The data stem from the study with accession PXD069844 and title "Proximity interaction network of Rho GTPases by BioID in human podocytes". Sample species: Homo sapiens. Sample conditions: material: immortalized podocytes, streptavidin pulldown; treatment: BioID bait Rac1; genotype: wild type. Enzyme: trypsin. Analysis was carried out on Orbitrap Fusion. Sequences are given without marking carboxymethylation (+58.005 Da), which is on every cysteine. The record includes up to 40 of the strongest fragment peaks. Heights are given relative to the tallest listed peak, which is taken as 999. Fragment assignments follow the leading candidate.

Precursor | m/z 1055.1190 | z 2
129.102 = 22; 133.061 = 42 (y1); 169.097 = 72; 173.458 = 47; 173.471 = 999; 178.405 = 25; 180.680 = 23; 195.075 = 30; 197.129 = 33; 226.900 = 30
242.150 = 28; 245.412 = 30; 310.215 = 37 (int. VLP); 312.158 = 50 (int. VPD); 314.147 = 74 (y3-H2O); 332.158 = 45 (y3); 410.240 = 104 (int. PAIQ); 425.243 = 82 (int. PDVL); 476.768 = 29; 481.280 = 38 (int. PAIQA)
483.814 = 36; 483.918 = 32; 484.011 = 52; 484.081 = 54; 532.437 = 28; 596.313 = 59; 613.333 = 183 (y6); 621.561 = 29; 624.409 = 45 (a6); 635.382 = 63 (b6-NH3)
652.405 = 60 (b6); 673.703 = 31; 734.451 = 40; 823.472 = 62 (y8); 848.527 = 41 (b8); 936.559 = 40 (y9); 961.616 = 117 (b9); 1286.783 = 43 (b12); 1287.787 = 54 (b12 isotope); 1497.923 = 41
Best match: KVPDVLPVLPDLPLPAIQAN
Assignment confidence: 90%
Molecular formula: C99H165N23O27
Intensity explained: 40%
Backbone bonds with an ion: 8 of 19
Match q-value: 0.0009
From protein: Elongin-A (ELOA, Q14241)
Location: 475-494
Protein's organism: Homo sapiens
Cleavage: one end was not made by the enzyme
Order not fixed by the main ion series: K1-L6, P7-V8, P10-D11, P13-L14, P15-I17, Q18-A19